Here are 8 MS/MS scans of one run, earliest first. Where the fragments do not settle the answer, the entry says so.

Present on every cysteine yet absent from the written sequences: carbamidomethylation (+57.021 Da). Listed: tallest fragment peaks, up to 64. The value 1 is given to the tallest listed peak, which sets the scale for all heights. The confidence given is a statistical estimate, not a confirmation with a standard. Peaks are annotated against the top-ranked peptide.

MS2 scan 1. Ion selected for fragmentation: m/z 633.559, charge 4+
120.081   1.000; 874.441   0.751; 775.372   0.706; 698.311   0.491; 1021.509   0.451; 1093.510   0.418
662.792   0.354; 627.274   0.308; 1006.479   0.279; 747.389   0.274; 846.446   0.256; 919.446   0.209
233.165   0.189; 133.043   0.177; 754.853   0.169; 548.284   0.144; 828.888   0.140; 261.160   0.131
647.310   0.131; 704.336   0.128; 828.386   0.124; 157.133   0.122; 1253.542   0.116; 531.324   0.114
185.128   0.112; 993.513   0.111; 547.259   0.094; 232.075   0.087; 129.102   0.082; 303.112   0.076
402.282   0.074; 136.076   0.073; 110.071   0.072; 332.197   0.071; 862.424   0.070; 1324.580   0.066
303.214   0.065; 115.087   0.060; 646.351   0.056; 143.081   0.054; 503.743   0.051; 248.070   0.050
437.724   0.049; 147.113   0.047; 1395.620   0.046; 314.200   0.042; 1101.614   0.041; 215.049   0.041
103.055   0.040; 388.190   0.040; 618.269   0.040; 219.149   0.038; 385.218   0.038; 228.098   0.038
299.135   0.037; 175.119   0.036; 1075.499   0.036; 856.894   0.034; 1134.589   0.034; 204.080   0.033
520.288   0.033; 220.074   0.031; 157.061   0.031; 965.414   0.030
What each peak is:
147.113  y1
303.214  y2
402.282  y3
531.324  y4
646.351  y5
862.424  y7
919.446  y8
1006.479  y9
503.743  y9²⁺
1093.510  y10
547.259  y10²⁺
1253.542  y11
627.274  y11²⁺
1324.580  y12
662.792  y12²⁺
1395.620  y13
698.311  y13²⁺
754.853  y14²⁺
828.386  y15²⁺
647.310  b5
704.336  b6
775.372  b7
388.190  b7²⁺
874.441  b8
437.724  b8²⁺
1021.509  b9
1134.589  b10
129.102  y1-H2O
1075.499  y10-H2O
618.269  y11-H2O²⁺
120.081  b2-NH3²⁺
846.446  a8
993.513  a9
115.087  internal AA-CO
143.081  internal AA
157.133  internal LA-CO
185.128  internal LA
204.080  internal AC-CO
220.074  internal CS-CO
232.075  internal AC
233.165  internal FL-CO
248.070  internal CS
261.160  internal FL
303.112  internal AAC
332.197  internal FLA
385.218  internal EVR
133.043  immonium C(cam)
828.888  y15²⁺ M+1
Top hit: VRFEDGAVFLAACSSGDTDEVRK at M+2
Confidence: confident, 99%
Molecular formula: C107H169N31O38S; Bond coverage: 17 of 22; Source protein: Protein phosphatase 1 regulatory subunit 12B (PPP1R12B, O60237); Stretches of unproven order: V1-D5, D17-T18

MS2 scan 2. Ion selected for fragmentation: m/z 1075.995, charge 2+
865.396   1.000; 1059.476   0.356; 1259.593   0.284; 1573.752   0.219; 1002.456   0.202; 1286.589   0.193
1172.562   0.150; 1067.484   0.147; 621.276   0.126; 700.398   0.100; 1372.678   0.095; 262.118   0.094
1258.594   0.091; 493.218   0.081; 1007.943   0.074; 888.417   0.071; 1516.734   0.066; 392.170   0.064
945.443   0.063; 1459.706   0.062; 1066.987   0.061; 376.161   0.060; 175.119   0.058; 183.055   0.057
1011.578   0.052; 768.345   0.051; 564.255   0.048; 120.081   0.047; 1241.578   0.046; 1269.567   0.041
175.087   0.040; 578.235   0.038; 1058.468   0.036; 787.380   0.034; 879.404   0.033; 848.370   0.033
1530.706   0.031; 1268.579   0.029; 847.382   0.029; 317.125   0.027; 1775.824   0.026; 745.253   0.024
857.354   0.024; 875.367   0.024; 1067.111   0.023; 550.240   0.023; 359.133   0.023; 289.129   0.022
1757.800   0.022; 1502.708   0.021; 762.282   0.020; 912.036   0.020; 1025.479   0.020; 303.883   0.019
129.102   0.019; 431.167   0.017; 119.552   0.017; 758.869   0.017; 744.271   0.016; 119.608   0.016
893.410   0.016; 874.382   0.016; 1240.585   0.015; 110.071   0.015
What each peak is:
175.119  y1
392.170  y3
493.218  y4
564.255  y5
621.276  y6
768.345  y7
865.396  y8
1002.456  y9
1059.476  y10
1172.562  y11
1259.593  y12
1372.678  y13
1459.706  y14
1516.734  y15
758.869  y15²⁺
1573.752  y16
787.380  y16²⁺
1775.824  y17
888.417  y17²⁺
945.443  y18²⁺
262.118  b2
376.161  b3
578.235  b4
1286.589  b12
1530.706  b14
847.382  y8-H2O
848.370  y8-NH3
1241.578  y12-H2O
879.404  y17-H2O²⁺
359.133  b3-NH3
762.282  b7-NH3
874.382  b8-H2O
875.367  b8-NH3
1268.579  b12-H2O
1269.567  b12-NH3
550.240  a4
1258.594  a12
1502.708  a14
1066.987  parent-H2O²⁺
1067.484  parent-NH3²⁺
289.129  internal NW[+15.9949]-CO
317.125  internal NW[+15.9949]
431.167  internal NNW[+15.9949]
110.071  immonium H
120.081  immonium F
Top hit: FNNW[+15.9949]GGSLSLGHPFGATGCR
Confidence: probable, 90%
Molecular formula: C94H135N29O28S; Bond coverage: 17 of 19; Source protein: Trifunctional enzyme subunit beta, mitochondrial (HADHB, P55084); Stretches of unproven order: F1-N2, G18-C19

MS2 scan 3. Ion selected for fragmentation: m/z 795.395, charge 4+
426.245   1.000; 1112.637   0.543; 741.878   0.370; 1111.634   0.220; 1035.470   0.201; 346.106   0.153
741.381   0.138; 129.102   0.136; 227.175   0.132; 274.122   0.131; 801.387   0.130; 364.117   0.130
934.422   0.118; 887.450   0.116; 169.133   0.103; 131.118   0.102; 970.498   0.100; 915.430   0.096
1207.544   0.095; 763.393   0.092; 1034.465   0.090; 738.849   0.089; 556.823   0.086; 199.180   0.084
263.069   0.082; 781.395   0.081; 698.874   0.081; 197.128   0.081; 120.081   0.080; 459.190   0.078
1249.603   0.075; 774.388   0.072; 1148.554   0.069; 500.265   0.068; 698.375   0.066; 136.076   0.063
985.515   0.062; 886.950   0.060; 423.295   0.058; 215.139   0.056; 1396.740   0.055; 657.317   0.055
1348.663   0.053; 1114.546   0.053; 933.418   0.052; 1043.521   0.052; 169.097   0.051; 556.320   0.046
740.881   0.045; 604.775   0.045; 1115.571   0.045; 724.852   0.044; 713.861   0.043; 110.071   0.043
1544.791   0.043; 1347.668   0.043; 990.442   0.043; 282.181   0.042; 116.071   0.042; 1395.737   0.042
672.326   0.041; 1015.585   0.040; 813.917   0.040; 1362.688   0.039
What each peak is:
426.245  y4
801.387  y7
915.430  y8
1043.521  y9
1395.737  y13
698.375  y13²⁺
886.950  y16²⁺
274.122  b2
1207.544  b11
282.181  internal PAI
120.081  immonium F
136.076  immonium Y
698.874  y13²⁺ M+1
887.450  y16²⁺ M+1
1396.740  y13 M+1
Top hit: ICAENKYGVGDPVFTEPAIAKNPYDPPGR at M+3
Confidence: probable, 90%
Molecular formula: C142H215N37O44S; Bond coverage: 8 of 28; Source protein: Titin (TTN, Q8WZ42); Stretches of unproven order: I1-C2, A3-D11, P12-V13, F14-E16, P17-A20, P23-D25, P26-R29

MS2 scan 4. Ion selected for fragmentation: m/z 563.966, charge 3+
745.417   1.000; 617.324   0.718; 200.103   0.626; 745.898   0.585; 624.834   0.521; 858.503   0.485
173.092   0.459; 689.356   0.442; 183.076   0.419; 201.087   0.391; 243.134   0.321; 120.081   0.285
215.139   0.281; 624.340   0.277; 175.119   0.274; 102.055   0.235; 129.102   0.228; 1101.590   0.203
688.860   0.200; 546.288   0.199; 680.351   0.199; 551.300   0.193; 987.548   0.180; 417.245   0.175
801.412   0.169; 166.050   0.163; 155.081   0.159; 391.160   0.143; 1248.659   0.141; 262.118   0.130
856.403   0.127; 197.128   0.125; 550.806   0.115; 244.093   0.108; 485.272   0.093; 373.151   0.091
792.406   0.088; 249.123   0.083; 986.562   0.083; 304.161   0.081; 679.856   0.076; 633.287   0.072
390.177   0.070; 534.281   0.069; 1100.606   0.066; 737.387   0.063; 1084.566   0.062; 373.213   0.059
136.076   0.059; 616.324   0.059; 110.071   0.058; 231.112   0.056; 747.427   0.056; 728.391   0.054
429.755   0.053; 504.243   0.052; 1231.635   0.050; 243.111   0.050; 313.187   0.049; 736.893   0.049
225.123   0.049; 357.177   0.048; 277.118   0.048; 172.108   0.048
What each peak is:
175.119  y1
304.161  y2
417.245  y3
546.288  y4
617.324  y5
745.417  y6
373.213  y6²⁺
858.503  y7
429.755  y7²⁺
987.548  y8
1101.590  y9
551.300  y9²⁺
1248.659  y10
624.834  y10²⁺
689.356  y11²⁺
745.898  y12²⁺
200.103  b2
313.187  b3
728.391  y6-NH3
485.272  y8-H2O²⁺
1084.566  y9-NH3
1231.635  y10-NH3
616.324  y10-NH3²⁺
680.351  y11-H2O²⁺
736.893  y12-H2O²⁺
737.387  y12-NH3²⁺
801.412  y13-NH3²⁺
183.076  b2-NH3
172.108  a2
173.092  internal AE-CO
201.087  internal AE
215.139  internal LE-CO
225.123  internal LE-H2O
243.134  internal LE
244.093  internal NQ[+0.9840]
249.123  internal EF-CO
262.118  internal FN
277.118  internal EF
357.177  internal NQ[+0.9840]I
373.151  internal EFN-H2O
391.160  internal EFN
504.243  internal LEFN
102.055  immonium E
120.081  immonium F
Top hit: AQLEFNQ[+0.9840]IKAEIER
Confidence: likely, 65%
Runners-up: AQLEFN[+0.9840]QIKAEIER - unlikely, 30%

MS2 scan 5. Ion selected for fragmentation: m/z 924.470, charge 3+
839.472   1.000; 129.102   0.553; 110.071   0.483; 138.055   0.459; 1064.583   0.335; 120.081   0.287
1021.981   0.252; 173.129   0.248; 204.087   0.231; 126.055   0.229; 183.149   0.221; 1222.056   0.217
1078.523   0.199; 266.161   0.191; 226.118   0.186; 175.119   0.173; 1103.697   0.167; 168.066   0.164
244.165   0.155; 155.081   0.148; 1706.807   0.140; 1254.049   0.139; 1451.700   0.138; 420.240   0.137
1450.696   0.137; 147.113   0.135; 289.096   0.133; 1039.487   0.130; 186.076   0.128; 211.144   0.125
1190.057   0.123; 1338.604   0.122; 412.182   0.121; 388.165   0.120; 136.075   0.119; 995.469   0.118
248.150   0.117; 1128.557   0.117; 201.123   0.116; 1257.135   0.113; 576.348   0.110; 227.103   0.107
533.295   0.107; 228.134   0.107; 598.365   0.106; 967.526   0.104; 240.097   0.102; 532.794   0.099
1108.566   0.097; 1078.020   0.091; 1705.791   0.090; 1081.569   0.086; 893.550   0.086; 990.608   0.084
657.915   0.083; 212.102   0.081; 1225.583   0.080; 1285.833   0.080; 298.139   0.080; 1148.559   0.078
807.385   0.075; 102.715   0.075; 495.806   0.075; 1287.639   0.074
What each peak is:
175.119  y1
598.365  y5
839.472  y8
420.240  y8²⁺
967.526  y10
1064.583  y11
532.794  y11²⁺
1705.791  b15
240.097  b2-H2O
226.118  internal PGA
412.182  internal AENP
136.075  immonium Y
533.295  y11²⁺ M+1
1706.807  b15 M+1
Top hit: EQSTYVLVRDAEAENPGAPGSPLNVR at M+2
Confidence: possible, 50%
Runners-up: EQSTYVLVRDAEAEN[+0.9840]PGAPGSPLNVR at M+1 - unlikely, 5%

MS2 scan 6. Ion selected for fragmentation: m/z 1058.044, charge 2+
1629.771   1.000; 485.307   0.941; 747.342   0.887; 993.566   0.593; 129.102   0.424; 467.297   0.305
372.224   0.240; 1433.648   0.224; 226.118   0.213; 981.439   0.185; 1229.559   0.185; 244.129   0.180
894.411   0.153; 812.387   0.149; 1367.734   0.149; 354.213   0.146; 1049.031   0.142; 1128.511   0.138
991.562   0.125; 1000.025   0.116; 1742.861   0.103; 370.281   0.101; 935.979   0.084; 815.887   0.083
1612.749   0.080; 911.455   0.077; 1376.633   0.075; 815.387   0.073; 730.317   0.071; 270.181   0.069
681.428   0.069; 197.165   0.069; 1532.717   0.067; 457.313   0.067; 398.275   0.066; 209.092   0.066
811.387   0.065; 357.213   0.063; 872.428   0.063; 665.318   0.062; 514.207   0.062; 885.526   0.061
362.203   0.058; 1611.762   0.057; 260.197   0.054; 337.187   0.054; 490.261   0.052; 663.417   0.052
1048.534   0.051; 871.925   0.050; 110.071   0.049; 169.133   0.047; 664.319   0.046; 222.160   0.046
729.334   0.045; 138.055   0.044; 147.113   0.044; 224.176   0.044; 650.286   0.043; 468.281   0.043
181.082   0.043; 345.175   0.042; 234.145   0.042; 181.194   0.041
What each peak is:
147.113  y1
234.145  y2
362.203  y3
490.261  y4
650.286  y5
747.342  y6
894.411  y7
981.439  y8
1128.511  y9
1229.559  y10
1376.633  y11
1433.648  y12
1532.717  y13
1629.771  y14
815.387  y14²⁺
1742.861  y15
871.925  y15²⁺
935.979  y16²⁺
1000.025  y17²⁺
244.129  b2
372.224  b3
485.307  b4
681.428  b6
885.526  b8
1367.734  b12
129.102  y1-H2O
345.175  y3-NH3
729.334  y6-H2O
730.317  y6-NH3
1611.762  y14-H2O
1612.749  y14-NH3
226.118  b2-H2O
354.213  b3-H2O
467.297  b4-H2O
468.281  b4-NH3
663.417  b6-H2O
457.313  a4
1048.534  parent-H2O²⁺
1049.031  parent-NH3²⁺
370.281  internal KKL
514.207  internal PCQQ
815.887  y14²⁺ M+1
872.428  y15²⁺ M+1
Top hit: DKKLPVGFTFSFPCQQSK at M+1
Confidence: confident, 99%
Molecular formula: C97H148N24O27S; Bond coverage: 17 of 17; Source protein: Hexokinase-1 (HK1, P19367); Stretches of unproven order: none

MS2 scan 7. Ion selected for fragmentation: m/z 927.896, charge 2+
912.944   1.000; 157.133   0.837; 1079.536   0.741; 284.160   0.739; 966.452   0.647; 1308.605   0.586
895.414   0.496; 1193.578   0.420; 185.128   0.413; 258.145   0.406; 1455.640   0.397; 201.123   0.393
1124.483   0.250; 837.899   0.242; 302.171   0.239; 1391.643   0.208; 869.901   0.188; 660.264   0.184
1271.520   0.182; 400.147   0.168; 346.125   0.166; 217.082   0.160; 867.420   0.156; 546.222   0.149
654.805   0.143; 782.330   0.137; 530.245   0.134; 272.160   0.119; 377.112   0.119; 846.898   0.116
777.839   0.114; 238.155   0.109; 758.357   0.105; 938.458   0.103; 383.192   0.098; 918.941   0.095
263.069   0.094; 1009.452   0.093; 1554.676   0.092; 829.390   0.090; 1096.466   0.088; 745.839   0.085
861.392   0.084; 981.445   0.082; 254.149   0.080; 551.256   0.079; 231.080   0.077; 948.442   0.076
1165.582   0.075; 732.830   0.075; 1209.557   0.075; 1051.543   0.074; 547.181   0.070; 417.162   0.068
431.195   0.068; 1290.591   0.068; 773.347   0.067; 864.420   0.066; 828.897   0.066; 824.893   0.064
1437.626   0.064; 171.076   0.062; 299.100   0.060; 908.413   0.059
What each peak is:
299.100  y2
400.147  y3
547.181  y4
185.128  b2
272.160  b3
530.245  b5
758.357  b7
895.414  b8
966.452  b9
1079.536  b10
1193.578  b11
1308.605  b12
654.805  b12²⁺
1455.640  b13
201.123  y2-H3PO4
302.171  y3-H3PO4
254.149  b3-H2O
383.192  b4-H2O
948.442  b9-H2O
1290.591  b12-H2O
1391.643  b13-CH4SO
1437.626  b13-H2O
157.133  a2
867.420  a8
938.458  a9
1051.543  a10
1165.582  a11
217.082  internal SE
263.069  internal DM[+15.9949]
346.125  internal SEE
377.112  internal NDM[+15.9949]
Top hit: AISEELDHALNDM[+15.9949]TS[+79.9663]I
Confidence: confident, 99%
Molecular formula: C73H120N19O33PS; Bond coverage: 11 of 15; Stretches of unproven order: A1-I2, L6-D7, S15-I16

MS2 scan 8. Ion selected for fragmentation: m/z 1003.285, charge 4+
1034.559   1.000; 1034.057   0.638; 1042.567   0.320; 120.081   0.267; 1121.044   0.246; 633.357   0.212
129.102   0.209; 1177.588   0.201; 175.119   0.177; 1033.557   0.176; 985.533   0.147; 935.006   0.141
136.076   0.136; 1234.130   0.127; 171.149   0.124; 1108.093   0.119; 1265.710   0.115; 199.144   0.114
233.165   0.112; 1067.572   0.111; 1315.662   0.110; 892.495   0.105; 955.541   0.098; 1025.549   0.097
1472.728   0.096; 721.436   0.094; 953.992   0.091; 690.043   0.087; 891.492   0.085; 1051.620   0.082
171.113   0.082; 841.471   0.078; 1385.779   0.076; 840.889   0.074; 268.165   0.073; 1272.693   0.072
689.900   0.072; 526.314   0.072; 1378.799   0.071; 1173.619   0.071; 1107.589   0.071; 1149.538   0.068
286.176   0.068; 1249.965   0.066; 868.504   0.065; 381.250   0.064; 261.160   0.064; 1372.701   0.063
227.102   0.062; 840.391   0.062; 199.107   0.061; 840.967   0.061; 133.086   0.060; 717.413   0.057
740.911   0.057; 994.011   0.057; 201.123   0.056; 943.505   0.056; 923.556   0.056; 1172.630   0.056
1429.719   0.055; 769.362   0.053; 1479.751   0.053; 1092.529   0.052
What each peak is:
175.119  y1
721.436  y6
868.504  y7
955.541  y8
1042.567  y9
1472.728  y13
1092.529  y19²⁺
1121.044  y20²⁺
1177.588  y21²⁺
1234.130  y22²⁺
1315.662  y23²⁺
1429.719  y25²⁺
199.144  b2
286.176  b3
923.556  b9
1051.620  b10
526.314  b10²⁺
1265.710  b12
633.357  b12²⁺
1378.799  b13
689.900  b13²⁺
1025.549  y9-NH3
268.165  b3-H2O
381.250  b4-H2O
171.149  a2
171.113  internal VA
199.107  internal PE-CO
201.123  internal SL
227.102  internal PE
233.165  internal FI-CO
261.160  internal FI
120.081  immonium F
136.076  immonium Y
Top hit: VVSLKPEVAQVDLYILGQADHFIGNCVSSFTAFVKR at M+2
Confidence: probable, 90%
Molecular formula: C183H287N47O52S; Bond coverage: 17 of 35; Source protein: GDP-fucose protein O-fucosyltransferase 1 (POFUT1, Q9H488); Stretches of unproven order: L4-A9, Q18-I23, G24-V27, T31-K35

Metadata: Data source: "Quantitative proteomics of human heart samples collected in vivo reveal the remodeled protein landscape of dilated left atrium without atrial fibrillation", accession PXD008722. Species sampled: Homo sapiens. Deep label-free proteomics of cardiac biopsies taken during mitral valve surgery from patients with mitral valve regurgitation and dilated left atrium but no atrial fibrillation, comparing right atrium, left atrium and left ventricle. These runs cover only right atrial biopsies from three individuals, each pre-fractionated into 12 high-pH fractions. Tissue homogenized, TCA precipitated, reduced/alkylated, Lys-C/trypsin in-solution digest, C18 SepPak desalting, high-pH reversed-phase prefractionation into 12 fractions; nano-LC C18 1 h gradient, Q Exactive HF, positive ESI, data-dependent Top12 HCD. Experimental condition: material: right atrium biopsy; clinical group: mitral valve regurgitation; fraction: 6. Digestion enzyme: trypsin. The spectra were recorded with HCD fragmentation.